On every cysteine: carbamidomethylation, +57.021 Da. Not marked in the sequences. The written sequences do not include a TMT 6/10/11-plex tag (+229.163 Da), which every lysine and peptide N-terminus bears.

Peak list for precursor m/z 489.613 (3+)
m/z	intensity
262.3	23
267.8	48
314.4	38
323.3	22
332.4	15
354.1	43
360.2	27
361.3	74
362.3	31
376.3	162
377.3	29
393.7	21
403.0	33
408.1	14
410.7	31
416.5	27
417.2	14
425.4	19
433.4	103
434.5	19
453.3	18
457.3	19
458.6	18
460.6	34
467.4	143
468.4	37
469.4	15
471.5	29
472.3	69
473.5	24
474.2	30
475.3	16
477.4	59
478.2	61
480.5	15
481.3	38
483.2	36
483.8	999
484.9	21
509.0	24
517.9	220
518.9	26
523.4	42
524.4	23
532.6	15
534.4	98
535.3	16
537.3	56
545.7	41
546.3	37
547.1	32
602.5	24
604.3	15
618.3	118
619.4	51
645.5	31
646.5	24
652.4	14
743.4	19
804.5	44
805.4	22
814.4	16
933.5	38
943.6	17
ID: LSSTWETGK [firm]
Calculated monoisotopic mass: 1465.8182 Da; Cleavages seen: 5 of 8; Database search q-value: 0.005; Source protein: TGF-beta receptor type-2 (TGFBR2, P37173); Protein positions: 197-205; Observed mass: 1465.817 Da; Residues the ladder does not order: L1-T4
Ion assignments: 376.3 -> y1; 377.3 -> y1 iso1; 433.4 -> y2; 434.5 -> y2 iso1; 483.8 -> precursor-H2O³⁺; 517.9 -> b7²⁺; 534.4 -> y3; 535.3 -> y3 iso1; 546.3 -> b8²⁺; 618.3 -> b4; 619.4 -> b4 iso1; 804.5 -> b5; 805.4 -> b5 iso1; 933.5 -> b6

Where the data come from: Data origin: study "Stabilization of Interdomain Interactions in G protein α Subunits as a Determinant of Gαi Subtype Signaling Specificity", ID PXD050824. The sample comes from Homo sapiens. Digestion was done with trypsin. Setup: Orbitrap Fusion, CID. Fragment m/z values are accurate only to about 0.5.